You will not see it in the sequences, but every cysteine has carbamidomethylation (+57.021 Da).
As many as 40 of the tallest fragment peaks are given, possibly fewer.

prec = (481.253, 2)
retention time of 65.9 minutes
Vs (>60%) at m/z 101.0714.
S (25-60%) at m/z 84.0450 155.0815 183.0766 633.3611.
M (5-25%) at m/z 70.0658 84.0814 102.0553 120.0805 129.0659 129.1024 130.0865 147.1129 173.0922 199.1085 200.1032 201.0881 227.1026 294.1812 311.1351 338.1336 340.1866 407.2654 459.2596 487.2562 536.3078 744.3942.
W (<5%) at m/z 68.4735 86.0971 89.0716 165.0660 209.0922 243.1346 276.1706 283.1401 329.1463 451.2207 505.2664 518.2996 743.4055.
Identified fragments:
y1 147.1129
y2 294.1812
y3 407.2654
y4 536.3078
y5 633.3611
b2 201.0881
b3 329.1463
y1-H2O 129.1024
y1-NH3 130.0865
y2-H2O 276.1706
y4-H2O 518.2996
y6-H2O 743.4055
y6-NH3 744.3942
b2-H2O 183.0766
b3-H2O 311.1351
a1 102.0553
a2 173.0922
int(PE-CO) 199.1085
int(AQ) 200.1032
int(PE-H2O) 209.0922
int(PE) 227.1026
int(EL) 243.1346
int(PEL) 340.1866
int(PELF) 487.2562
immonium P 70.0658
immonium E-H2O 84.0450
immonium K-NH3 84.0814
immonium L/I 86.0971
immonium Q 101.0714
immonium F 120.0805
Candidates:
1) EAQPELFK (confidence 0.99)
Elemental formula: C44H68N10O14
Backbone bonds with an ion: 6 of 7
Protein match: Treble clef zinc finger domain-containing protein (LtaPh_1803400, A0A640KEX0)
Residues: 142-149
Species: Leishmania tarentolae

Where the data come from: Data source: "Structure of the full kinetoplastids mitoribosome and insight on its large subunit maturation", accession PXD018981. The study covers Leishmania tarentolae and Trypanosoma cruzi cruzi. The proteins underwent trypsin digestion. Measured on Q Exactive.